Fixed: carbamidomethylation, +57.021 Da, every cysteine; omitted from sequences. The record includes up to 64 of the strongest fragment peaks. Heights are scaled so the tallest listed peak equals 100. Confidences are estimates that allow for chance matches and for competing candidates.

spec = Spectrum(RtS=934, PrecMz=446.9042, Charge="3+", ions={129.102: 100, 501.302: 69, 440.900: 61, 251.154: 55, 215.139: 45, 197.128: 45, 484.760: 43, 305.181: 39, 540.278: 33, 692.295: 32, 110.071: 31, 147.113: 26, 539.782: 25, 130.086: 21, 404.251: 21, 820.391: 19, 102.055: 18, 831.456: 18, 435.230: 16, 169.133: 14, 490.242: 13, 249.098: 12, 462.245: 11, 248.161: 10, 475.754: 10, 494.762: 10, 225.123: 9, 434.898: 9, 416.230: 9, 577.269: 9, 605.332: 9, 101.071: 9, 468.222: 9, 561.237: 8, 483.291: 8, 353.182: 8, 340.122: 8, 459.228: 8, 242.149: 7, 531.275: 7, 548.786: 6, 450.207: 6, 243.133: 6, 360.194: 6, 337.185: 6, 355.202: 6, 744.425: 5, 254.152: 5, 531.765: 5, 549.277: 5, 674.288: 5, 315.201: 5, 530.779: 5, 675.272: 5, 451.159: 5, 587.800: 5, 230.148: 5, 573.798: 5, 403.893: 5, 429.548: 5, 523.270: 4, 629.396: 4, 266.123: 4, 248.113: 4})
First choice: ELQHSDKPVGTK
Confidence in the match: very strong, 99%
Chemical formula: C57H95N17O20
Calculated mass: 1337.6939 Da
Protein's organism: Homo sapiens
Neutral mass: 1337.691 Da
Order not shown by the fragments: none
Peak assignments: 129.102 [y1-H2O], 501.302 [y5], 440.900 [precursor-H2O+++], 251.154 [y5++], 215.139 [a2], 197.128 [int(PV)], 484.760 [y9++], 305.181 [y3], 540.278 [y10-NH3++], 692.295 [b6-H2O], 110.071 [imm H], 147.113 [y1], 539.782 [y10-H2O++], 130.086 [y1-NH3], 404.251 [y4], 820.391 [b7-H2O], 102.055 [a1], 831.456 [y8], 169.133 [int(PV-CO)], 490.242 [b4-H2O], 248.161 [y2], 475.754 [y9-H2O++], 225.123 [b2-H2O], 416.230 [y8++], 577.269 [b5-H2O], 605.332 [y11++], 101.071 [imm Q], 468.222 [int(HSDK)], 483.291 [y5-H2O], 353.182 [b3-H2O], 340.122 [int(HSD)], 459.228 [b8-H2O++], 242.149 [y5-H2O++], 548.786 [y10++], 243.133 [b2], 744.425 [y7], 254.152 [int(PVG)], 315.201 [y6++], 587.800 [b11-H2O++], 230.148 [y2-H2O], 403.893 [y11+++], 629.396 [y6], 266.123 [int(QH)]

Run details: Species sampled: Homo sapiens. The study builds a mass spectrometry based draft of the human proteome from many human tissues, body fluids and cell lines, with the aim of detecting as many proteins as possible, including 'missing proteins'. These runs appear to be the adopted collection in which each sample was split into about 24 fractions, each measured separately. Spectra were acquired by HCD fragmentation.